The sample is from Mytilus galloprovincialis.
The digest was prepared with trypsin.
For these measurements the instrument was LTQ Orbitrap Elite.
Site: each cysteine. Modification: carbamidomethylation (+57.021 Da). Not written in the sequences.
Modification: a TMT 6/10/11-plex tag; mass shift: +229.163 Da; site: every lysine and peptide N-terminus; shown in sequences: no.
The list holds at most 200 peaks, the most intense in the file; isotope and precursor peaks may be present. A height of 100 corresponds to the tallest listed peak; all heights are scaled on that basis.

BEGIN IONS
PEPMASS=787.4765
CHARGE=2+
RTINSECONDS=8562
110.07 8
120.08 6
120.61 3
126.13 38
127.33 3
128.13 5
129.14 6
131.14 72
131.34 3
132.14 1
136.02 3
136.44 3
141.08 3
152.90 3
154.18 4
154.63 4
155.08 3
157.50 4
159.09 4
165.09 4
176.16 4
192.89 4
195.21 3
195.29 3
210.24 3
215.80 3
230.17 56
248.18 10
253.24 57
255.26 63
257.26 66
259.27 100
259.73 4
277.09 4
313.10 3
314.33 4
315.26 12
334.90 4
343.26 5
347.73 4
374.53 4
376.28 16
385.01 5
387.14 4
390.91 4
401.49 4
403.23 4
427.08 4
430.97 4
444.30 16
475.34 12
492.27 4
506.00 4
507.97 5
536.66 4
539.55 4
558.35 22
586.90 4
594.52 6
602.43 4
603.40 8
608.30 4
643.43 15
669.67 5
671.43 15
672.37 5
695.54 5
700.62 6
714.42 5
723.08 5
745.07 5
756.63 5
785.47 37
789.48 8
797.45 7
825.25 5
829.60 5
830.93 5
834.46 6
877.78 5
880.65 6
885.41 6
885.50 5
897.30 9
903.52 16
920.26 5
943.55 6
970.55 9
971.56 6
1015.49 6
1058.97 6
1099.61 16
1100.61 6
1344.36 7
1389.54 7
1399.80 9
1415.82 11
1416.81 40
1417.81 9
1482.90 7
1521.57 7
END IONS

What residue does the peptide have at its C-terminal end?
K, that is, lysine.

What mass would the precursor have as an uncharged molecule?
Applying (m/z − 1.00728) × 2 yields 1572.938 Da.

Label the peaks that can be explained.
reporter = 126.13 | reporter = 128.13 | reporter = 129.14 | reporter = 131.14 | reporter isotope = 132.14 | Imm-W = 159.09 | intact tag = 230.17 | a_1 = 315.26 | b_1 = 343.26 | y_1 = 376.28 | b_2 = 444.30 | y_2 = 475.34 | b_3 = 558.35 | y_3 = 603.40 | a_4 = 643.43 | b_4 = 671.43 | b_5 = 785.47 | y_4 = 789.48 | y_5 = 903.52 | b_7 = 1099.61 | b_7 isotope = 1100.61

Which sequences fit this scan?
{"LTNINWQVK": "very strong"}

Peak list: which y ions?
y1, y2, y3, y4 and y5.

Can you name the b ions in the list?
b1, b2, b3, b4, b5 and b7.

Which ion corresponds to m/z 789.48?
The ion y_4 gives the peak at m/z 789.48; it corresponds to the last 4 residues (WQVK), charge 1+.

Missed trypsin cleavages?
None were missed.